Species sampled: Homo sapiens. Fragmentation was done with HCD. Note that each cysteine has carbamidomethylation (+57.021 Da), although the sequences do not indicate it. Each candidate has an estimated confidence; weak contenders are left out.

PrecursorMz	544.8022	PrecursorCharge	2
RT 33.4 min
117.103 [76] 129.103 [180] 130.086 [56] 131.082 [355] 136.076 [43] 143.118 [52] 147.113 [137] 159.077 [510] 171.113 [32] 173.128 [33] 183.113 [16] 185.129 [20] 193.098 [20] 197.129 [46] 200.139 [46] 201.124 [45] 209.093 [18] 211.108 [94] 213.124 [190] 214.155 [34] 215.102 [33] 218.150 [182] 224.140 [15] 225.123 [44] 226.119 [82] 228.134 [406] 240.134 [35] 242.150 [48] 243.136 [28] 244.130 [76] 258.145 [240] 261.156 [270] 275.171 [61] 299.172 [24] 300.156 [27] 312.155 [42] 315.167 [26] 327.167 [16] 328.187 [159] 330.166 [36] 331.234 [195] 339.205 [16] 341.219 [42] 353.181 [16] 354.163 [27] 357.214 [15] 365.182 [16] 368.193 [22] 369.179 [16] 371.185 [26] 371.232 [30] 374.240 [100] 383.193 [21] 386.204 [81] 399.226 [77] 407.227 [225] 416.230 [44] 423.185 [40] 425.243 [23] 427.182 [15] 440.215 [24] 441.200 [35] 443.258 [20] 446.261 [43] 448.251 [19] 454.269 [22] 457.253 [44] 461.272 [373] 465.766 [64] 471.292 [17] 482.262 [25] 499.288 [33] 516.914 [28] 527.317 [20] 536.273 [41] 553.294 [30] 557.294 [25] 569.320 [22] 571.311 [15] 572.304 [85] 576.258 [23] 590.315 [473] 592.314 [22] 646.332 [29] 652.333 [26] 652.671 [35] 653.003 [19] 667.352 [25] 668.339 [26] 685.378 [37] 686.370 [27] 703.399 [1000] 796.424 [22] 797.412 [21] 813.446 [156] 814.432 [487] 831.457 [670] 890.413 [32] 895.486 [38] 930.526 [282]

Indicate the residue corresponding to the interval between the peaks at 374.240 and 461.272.
Gap 87.032: serine (S), residue mass 87.032.

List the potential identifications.
* SAVQLESLNK | 99%

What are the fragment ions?
703.399 (y6), 831.457 (y7), 159.077 (b2), 814.432 (y7-NH3), 590.315 (y5), 228.134 (VQ internal), 461.272 (y4), 131.082 (a2), 930.526 (y8), 261.156 (y2), 258.145 (b3), 407.227 (y7-H2O 2+), 129.103 (y1-H2O), 813.446 (y7-H2O), 147.113 (y1), 374.240 (y3), 572.304 (y5-H2O), 386.204 (b4), 244.130 (y2-NH3), 465.766 (y8 2+), 130.086 (y1-NH3), 143.118 (AV-CO internal), 242.150 (QL internal), 200.139 (VQ-CO internal), 201.124 (SL internal), 457.253 (y8-NH3 2+), 416.230 (y7 2+), 225.123 (LE-H2O internal), 341.219 (VQL internal), 312.155 (LES-H2O internal), 330.166 (LES internal), 240.134 (b3-H2O), 214.155 (QL-CO internal), 173.128 (SL-CO internal), 499.288 (b5), 171.113 (AV internal), 243.136 (LE internal), 686.370 (y6-NH3), 315.167 (SLN internal), 482.262 (b5-NH3), 299.172 (AVQ internal), 368.193 (b4-H2O), 443.258 (y4-H2O), 471.292 (a5), 369.179 (b4-NH3), 183.113 (SL-H2O internal), 357.214 (y3-NH3)

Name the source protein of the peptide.
Protein cereblon (CRBN, Q96SW2), residues 195 to 204.

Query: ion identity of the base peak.
The signal at m/z 703.399 is annotated y6: the last 6 residues (LESLNK), charge 1+.

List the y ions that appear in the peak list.
y1, y2, y3, y4, y5, y6, y7 and y8.

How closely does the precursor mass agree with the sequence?
The calculated value is m/z 544.8009, and the resulting error is +2.3 ppm.